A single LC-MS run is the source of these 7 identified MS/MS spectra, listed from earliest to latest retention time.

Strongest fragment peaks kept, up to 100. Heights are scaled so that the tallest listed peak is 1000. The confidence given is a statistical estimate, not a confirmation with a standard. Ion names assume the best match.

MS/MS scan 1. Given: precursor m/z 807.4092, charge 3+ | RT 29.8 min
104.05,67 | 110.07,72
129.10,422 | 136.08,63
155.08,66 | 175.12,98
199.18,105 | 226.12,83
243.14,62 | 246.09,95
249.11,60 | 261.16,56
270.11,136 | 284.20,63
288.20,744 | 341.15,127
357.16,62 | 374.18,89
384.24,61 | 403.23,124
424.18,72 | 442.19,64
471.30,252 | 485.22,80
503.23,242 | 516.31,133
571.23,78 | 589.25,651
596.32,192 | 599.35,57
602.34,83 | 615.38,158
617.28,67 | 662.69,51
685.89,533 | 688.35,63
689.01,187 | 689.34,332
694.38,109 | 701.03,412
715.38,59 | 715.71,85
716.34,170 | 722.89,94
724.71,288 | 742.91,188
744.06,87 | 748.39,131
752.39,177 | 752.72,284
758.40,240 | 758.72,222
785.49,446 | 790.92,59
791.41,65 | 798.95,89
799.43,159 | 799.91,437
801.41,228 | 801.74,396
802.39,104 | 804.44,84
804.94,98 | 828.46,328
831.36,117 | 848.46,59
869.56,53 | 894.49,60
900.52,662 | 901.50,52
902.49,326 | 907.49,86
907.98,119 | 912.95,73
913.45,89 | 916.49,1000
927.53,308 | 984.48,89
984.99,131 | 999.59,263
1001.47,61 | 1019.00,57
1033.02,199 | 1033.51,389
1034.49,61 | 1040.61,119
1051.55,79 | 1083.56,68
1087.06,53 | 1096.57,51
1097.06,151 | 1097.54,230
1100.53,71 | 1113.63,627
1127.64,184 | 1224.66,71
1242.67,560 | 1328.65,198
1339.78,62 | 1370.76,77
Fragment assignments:
- y2 +TE, 249.11
- y6, 589.25
- y15++, 912.95
- y17++ +PD, 1019.00
- y18++ +R, 1097.06
- b3 +LNR, 384.24
- b5 +PD, 596.32
- b12++, 804.44
- b14++ +SH, 916.49
- y6-H2O, 571.23
- b14-H2O++, 907.49
- b14-NH3++, 907.98
- precursor-H2O+++, 801.41
- precursor-NH3+++, 801.74
- imm(H), 110.07
- b12++ isotope, 804.94
- y15++ isotope, 913.45
Candidates:
- LNRPDLWRKWLESHPGDATE 90%
Formula: C108H162N32O32
Cleavages seen: 6 of 19
Taxon: Akkermansia muciniphila
Residues the ladder does not order: L1-N2, P4-D5, L6-E12, S13-H14, P15-A18, T19-E20
Likely also present: AVGPYSLVTQQPLGGK (2+, m/z 807.94): y3 261.16, y5 471.30, y6 599.35, y8 828.46, y9 927.53, y10 1040.61, y11 1127.64

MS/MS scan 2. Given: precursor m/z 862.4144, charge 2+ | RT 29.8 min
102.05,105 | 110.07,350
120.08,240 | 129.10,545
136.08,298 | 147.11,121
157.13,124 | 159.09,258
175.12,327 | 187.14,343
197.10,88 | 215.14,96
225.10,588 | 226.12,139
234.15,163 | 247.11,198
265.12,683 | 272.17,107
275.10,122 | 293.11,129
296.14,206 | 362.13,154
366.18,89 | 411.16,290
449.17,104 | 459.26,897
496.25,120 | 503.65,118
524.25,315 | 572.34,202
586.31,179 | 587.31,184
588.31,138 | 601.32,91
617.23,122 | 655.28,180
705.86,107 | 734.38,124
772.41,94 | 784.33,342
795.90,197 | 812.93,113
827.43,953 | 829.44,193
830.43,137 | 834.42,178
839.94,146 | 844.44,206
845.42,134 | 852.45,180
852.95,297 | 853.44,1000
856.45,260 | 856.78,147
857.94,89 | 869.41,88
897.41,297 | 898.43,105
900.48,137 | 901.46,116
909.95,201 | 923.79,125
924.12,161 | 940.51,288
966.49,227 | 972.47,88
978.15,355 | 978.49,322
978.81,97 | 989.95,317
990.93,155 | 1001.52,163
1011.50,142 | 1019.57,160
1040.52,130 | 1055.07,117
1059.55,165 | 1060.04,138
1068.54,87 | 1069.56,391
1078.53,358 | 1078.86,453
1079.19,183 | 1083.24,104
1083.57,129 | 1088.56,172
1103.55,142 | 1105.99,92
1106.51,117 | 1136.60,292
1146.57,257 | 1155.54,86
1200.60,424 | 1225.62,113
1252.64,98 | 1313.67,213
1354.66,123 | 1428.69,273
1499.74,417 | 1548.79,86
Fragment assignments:
- y1 +R, 175.12
- y2 +P, 272.17
- y5 +SEL, 601.32
- y7 +PE, 827.43
- y8 +I, 940.51
- y9 +E, 1069.56
- y10 +M, 1200.60
- y11 +L, 1313.67
- y12 +D, 1428.69
- y13 +A, 1499.74
- b2 +SH, 225.10
- b3 +A, 296.14
- b4 +D, 411.16
- b5 +L, 524.25
- b6 +M, 655.28
- b7 +E, 784.33
- b8 +I, 897.41
- y12-H2O++, 705.86
- a2, 197.10
- a5, 496.25
- a8, 869.41
- imm(E), 102.05
- imm(H), 110.07
Candidates:
- SHADLMEIPESELPR 90%
Formula: C73H118N20O26S
Cleavages seen: 10 of 14
Taxon: Akkermansia muciniphila
Residues the ladder does not order: S1-H2, P9-E10, S11-L13

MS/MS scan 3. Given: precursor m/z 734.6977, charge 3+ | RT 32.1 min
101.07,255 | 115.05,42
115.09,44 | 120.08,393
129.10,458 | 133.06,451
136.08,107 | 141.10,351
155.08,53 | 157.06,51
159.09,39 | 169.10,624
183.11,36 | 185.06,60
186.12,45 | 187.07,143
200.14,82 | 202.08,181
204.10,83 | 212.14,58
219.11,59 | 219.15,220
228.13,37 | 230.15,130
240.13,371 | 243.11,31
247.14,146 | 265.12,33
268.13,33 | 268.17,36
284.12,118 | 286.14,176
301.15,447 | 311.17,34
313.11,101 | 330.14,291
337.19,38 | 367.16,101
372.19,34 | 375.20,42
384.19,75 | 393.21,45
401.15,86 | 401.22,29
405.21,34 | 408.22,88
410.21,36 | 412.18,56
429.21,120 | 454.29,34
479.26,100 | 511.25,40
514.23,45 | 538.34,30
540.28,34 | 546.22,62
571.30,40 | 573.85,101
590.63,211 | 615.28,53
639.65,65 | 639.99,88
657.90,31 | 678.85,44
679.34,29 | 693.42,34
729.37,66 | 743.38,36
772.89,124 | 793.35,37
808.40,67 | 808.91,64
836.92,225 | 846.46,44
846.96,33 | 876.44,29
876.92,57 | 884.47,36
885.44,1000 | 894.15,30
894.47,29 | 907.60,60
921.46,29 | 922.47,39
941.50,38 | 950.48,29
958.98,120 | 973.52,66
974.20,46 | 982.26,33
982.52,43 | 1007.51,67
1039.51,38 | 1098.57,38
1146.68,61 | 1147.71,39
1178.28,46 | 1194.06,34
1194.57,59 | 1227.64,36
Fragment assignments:
- y5, 571.30
- y11++, 678.85
- y12++ +T, 729.37
- y13++ +S, 772.89
- y15++ +GA, 836.92
- y16++ +P, 885.44
- y17++ +F, 958.98
- y17+++, 639.65
- b2 +EG, 187.07
- b3 +V, 286.14
- y16-H2O++, 876.44
- y16-NH3++, 876.92
- b3-H2O, 268.13
- imm(Q), 101.07
- imm(F), 120.08
- imm(W), 159.09
- y17+++ isotope, 639.99
Candidates:
- EGVFPGASTSWEQVRPAMPR 90%
Formula: C97H148N28O29S
Cleavages seen: 8 of 19
Taxon: Akkermansia muciniphila
Residues the ladder does not order: E1-G2, G6-A7, S10-R15, P16-R20

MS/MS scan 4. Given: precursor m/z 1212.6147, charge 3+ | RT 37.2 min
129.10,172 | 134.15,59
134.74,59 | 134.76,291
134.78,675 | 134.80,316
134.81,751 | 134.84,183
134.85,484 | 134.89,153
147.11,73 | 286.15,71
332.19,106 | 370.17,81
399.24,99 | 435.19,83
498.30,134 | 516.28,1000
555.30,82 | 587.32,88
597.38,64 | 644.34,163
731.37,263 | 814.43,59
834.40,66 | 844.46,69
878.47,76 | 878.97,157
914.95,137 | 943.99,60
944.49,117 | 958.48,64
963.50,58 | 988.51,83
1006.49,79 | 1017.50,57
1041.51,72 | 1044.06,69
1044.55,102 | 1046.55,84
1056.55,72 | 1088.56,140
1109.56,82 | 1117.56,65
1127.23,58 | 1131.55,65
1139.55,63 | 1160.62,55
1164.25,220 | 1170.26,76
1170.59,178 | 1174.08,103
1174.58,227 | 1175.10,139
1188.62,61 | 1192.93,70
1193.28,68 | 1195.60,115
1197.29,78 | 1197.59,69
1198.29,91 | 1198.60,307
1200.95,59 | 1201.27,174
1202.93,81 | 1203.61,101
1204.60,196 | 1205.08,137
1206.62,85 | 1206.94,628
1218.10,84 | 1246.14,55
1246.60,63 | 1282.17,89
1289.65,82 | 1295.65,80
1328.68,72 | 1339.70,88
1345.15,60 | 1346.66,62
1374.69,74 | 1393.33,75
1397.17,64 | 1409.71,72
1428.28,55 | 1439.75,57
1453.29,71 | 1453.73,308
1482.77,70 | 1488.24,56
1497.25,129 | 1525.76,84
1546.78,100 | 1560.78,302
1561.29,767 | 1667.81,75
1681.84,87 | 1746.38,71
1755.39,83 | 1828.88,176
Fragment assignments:
- y1 +K, 147.11
- y3 +GQ, 332.19
- y5 +PS, 516.28
- y6 +A, 587.32
- y7 +G, 644.34
- y8 +S, 731.37
- y9 +I, 844.46
- y11 +TT, 1046.55
- y24++, 1205.08
- y26++ +IR, 1339.70
- y29++ +ERE, 1546.78
- b8, 958.48
- b15++, 878.47
- b16++ +M, 943.99
- b18++ +SL, 1044.06
- b19++ +M, 1109.56
- b20++ +E, 1174.08
- b23++ +SGV, 1295.65
- b29++, 1560.78
- y1-H2O, 129.10
- b27-NH3++, 1488.24
- precursor-H2O+++, 1206.62
- precursor-NH3+++, 1206.94
- b15++ isotope, 878.97
- b16++ isotope, 944.49
- b20++ isotope, 1174.58
- b29++ isotope, 1561.29
Candidates:
- MLEAVEREIRSNAQKMSLMESGVTTISGAPSGQK 90%
Formula: C150H259N45O53S3
Cleavages seen: 16 of 33
Taxon: Akkermansia muciniphila
Residues the ladder does not order: M1-V5, E6-E8, I9-R10, S11-K15, S17-L18, S21-V23, P30-S31, G32-Q33

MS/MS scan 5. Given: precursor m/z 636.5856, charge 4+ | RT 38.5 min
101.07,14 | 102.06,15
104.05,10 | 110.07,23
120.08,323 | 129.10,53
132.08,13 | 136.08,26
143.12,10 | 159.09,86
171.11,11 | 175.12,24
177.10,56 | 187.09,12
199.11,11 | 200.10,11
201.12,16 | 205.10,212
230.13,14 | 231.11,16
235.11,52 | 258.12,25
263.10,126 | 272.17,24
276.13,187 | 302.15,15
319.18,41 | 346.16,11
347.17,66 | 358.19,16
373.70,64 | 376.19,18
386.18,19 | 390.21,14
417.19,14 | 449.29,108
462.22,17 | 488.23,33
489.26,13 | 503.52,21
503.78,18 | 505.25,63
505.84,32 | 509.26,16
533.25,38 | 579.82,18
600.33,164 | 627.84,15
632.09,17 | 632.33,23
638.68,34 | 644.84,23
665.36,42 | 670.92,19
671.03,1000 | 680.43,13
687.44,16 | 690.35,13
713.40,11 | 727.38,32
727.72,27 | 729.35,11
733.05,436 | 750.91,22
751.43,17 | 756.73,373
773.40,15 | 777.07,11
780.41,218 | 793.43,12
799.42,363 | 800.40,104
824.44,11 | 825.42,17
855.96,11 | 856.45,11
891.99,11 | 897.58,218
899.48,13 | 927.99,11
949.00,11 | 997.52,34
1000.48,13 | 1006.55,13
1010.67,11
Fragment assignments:
- y1 +R, 175.12
- y3 +QS, 390.21
- y6++ +ARE, 373.70
- y9++ +AAE, 509.26
- y12++ +GLT, 644.84
- y14++ +VL, 750.91
- y17+++ +AAR, 600.33
- y18+++ +D, 638.68
- y19+++ +P, 671.03
- y20+++ +W, 733.05
- y21+++ +A, 756.73
- y22+++ +A, 780.41
- b2 +FG, 205.10
- b3 +A, 276.13
- b4 +A, 347.17
- b5 +W, 533.25
- b16++, 799.42
- y9-NH3, 1000.48
- y16-NH3++, 855.96
- y18-NH3++, 949.00
- y19-NH3++, 997.52
- b2-H2O, 187.09
- b3-H2O, 258.12
- a2, 177.10
- a4, 319.18
- a5, 505.25
- precursor-NH3++++, 632.33
- int LG-CO, 143.12
- int LG, 171.11
- int GAA, 200.10
- int GAAW, 386.18
- imm(Q), 101.07
- imm(E), 102.06
- imm(F), 120.08
- imm(W), 159.09
Candidates:
- FGAAWPDAARVLGLTAAEAREQSR 99%
Formula: C111H175N35O34
Cleavages seen: 13 of 23
Taxon: Akkermansia muciniphila
Residues the ladder does not order: F1-G2, A8-R10, V11-L12, G13-T15, A17-E18, A19-E21, Q22-S23

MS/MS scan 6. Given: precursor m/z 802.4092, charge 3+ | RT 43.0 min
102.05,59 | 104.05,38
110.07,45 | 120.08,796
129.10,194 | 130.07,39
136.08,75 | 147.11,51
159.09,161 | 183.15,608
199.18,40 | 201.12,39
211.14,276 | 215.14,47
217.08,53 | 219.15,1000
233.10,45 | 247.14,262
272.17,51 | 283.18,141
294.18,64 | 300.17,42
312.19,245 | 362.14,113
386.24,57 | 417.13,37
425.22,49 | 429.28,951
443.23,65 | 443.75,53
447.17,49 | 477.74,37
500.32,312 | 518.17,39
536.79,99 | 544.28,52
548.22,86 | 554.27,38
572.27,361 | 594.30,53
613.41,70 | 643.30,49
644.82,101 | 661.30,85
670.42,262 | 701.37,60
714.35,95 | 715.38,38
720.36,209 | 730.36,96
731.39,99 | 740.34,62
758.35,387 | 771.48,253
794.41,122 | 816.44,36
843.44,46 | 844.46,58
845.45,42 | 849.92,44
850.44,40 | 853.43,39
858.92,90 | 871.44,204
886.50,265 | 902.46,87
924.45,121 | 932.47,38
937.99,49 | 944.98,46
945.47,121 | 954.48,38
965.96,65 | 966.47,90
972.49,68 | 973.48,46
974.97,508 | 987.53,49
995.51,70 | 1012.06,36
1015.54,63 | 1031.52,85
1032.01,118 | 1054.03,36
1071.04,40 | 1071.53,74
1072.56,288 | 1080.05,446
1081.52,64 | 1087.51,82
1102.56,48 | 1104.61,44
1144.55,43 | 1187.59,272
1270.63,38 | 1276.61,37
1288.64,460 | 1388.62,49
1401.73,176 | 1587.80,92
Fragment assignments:
- y1 +K, 147.11
- y4 +PGK, 429.28
- y5 +A, 500.32
- y6 +L, 613.41
- y7 +G, 670.42
- y8 +T, 771.48
- y8++, 386.24
- y9 +D, 886.50
- y9++, 443.75
- y10 +E, 1015.54
- y11 +G, 1072.56
- y11++, 536.79
- y12 +D, 1187.59
- y12++, 594.30
- y13 +T, 1288.64
- y13++, 644.82
- y14 +L, 1401.73
- y14++, 701.37
- y15 +W, 1587.80
- y15++, 794.41
- y16++ +E, 858.92
- y17++ +M, 924.45
- y18++ +T, 974.97
- y19++ +I, 1031.52
- y20++ +P, 1080.05
- y20+++, 720.36
- b2 +FV, 247.14
- y1-H2O, 129.10
- y13-H2O, 1270.63
- y16-H2O++, 849.92
- y18-H2O++, 965.96
- y18-NH3++, 966.47
- y20-H2O++, 1071.04
- y20-NH3++, 1071.53
- a2, 219.15
- int PI-CO, 183.15
- int PI, 211.14
- int IT, 215.14
- int TD, 217.08
- int TM, 233.10
- int WL-CO, 272.17
- int PGK, 283.18
- int PIT-H2O, 294.18
- int WL, 300.17
- int PIT, 312.19
- int TME, 362.14
- int DGED, 417.13
- int PITM, 443.23
- int MEW, 447.17
- int TMEW, 548.22
- int PITME, 572.27
- int PITMEW, 758.35
- imm(E), 102.05
- imm(M), 104.05
- imm(F), 120.08
- imm(W), 159.09
Candidates:
- FVPITMEWLTDGEDTGLAPGKK 99%
Formula: C109H169N25O34S
Cleavages seen: 18 of 21
Taxon: Akkermansia muciniphila
Residues the ladder does not order: F1-V2, P19-K21

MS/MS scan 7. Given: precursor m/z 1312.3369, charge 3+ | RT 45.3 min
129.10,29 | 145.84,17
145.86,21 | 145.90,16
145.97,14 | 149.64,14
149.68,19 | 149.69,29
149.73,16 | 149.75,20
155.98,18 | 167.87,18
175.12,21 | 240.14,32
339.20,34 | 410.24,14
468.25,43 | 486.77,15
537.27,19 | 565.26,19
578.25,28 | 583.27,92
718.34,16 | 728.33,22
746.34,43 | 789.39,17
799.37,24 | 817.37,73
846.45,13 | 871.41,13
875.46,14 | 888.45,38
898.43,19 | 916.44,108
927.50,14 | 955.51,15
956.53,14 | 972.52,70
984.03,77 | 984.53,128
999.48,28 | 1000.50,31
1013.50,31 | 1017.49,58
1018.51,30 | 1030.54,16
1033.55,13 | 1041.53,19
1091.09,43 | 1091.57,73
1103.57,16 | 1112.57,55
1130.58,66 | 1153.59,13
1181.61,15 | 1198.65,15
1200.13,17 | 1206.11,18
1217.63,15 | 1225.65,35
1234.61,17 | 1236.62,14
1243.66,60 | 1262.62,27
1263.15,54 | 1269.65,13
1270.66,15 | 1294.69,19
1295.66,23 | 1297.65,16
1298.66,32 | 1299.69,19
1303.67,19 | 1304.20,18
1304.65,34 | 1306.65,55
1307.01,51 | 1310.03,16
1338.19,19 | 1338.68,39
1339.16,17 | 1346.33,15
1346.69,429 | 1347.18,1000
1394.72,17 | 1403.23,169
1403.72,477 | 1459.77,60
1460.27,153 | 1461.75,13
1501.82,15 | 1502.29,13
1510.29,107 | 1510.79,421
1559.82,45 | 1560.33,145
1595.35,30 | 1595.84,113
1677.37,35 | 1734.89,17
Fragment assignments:
- y1 +R, 175.12
- y8, 875.46
- y9 +P, 972.52
- y9++, 486.77
- y16++, 927.50
- y17++ +L, 984.03
- y19++ +VD, 1091.09
- y23++, 1262.62
- y25++ +PA, 1346.69
- y26++ +L, 1403.23
- y27++ +I, 1459.77
- y28++ +T, 1510.29
- y29++ +V, 1559.82
- y30++ +A, 1595.35
- b2 +[Gln->pyro-Glu]-QK, 240.14
- b3 +V, 339.20
- b4 +E, 468.25
- b5 +D, 583.27
- b6 +Y, 746.34
- b7 +A, 817.37
- b8 +V, 916.44
- b9 +T, 1017.49
- b10 +I, 1130.58
- b11 +L, 1243.66
- b20++, 1041.53
- y9-NH3, 955.51
- y25-NH3++, 1338.19
- b5-H2O, 565.26
- b6-H2O, 728.33
- b7-H2O, 799.37
- b8-H2O, 898.43
- b9-H2O, 999.48
- b10-H2O, 1112.57
- b11-H2O, 1225.65
- b13-NH3, 1394.72
- a8, 888.45
- precursor-NH3+++, 1306.65
- y17++ isotope, 984.53
- y25-NH3++ isotope, 1338.68
- y25++ isotope, 1347.18
- y26++ isotope, 1403.72
- y27++ isotope, 1460.27
- y29++ isotope, 1560.33
Candidates:
- [Gln->pyro-Glu]-QKVEDYAVTILPAGGNDVDLYQRTFSVPPGFQSALR 90%
Formula: C178H272N46O55
Cleavages seen: 17 of 35
Taxon: Akkermansia muciniphila
Residues the ladder does not order: Q1-K2, P12-A13, G14-D17, V18-D19, Y21-V27, P29-L35

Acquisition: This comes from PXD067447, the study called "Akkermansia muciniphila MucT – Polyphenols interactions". Source organism: Akkermansia muciniphila ATCC BAA-835. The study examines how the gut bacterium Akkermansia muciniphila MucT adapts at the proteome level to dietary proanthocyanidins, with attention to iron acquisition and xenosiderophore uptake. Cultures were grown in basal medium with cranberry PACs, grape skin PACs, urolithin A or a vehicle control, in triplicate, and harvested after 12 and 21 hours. Experimental condition: strain: MucT (ATCC BAA-835); material: cells; medium: basal medium; treatment: vehicle control; time: 21 h. The digestion used trypsin. Mass spectrometer: Orbitrap Exploris 480. Fragmentation method: HCD.